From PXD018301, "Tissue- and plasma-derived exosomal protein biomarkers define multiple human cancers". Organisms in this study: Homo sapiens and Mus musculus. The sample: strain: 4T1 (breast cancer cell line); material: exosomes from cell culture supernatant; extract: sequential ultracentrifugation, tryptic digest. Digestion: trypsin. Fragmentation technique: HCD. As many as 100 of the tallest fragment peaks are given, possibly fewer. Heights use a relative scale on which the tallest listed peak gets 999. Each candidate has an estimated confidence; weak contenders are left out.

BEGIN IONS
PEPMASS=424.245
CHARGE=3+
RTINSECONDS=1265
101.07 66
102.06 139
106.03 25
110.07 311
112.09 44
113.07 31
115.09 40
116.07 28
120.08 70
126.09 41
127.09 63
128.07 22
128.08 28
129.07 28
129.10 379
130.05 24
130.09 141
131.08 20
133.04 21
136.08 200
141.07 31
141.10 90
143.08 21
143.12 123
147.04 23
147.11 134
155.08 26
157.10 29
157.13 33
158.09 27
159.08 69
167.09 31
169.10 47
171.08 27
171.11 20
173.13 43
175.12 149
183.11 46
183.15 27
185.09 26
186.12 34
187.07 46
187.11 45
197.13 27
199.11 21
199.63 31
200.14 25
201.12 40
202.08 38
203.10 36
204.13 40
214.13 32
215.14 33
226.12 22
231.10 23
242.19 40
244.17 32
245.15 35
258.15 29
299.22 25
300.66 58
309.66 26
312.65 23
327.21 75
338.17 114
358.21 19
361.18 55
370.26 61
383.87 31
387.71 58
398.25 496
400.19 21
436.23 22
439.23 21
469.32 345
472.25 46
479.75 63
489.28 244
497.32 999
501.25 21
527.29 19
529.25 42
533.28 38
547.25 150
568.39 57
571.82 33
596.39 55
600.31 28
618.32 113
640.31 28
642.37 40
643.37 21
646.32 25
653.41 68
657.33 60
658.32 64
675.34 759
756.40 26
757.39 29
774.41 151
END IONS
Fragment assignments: 147.11 -> y1, 489.28 -> y4, 245.15 -> y4++, 618.32 -> y5, 309.66 -> y5++, 675.34 -> y6, 338.17 -> y6++, 774.41 -> y7, 387.71 -> y7++, 214.13 -> b1, 327.21 -> b2, 398.25 -> b3, 199.63 -> b3++, 497.32 -> b4, 596.39 -> b5, 653.41 -> b6, 129.10 -> y1-H2O, 130.09 -> y1-NH3, 258.15 -> y2-H2O, 472.25 -> y4-NH3, 600.31 -> y5-H2O, 300.66 -> y5-H2O++, 657.33 -> y6-H2O, 658.32 -> y6-NH3, 756.40 -> y7-H2O, 299.22 -> a2, 370.26 -> a3, 469.32 -> a4, 568.39 -> a5, 143.12 -> internal AV-CO, 157.10 -> internal VG, 159.08 -> internal GE-CO, 171.11 -> internal AV, 187.07 -> internal GE, 400.19 -> internal GEGR, 102.06 -> E immonium, 112.09 -> R-NH3 immonium
Peptide matches:
1. [+57.0215]-RIAVVGEGREK (85%)
2. other (15%)
Calculated monoisotopic mass: 1269.7153 Da
Intensity explained: 65%
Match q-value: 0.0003
Neutral mass: 1269.713 Da
Order taken from the database: G8-E10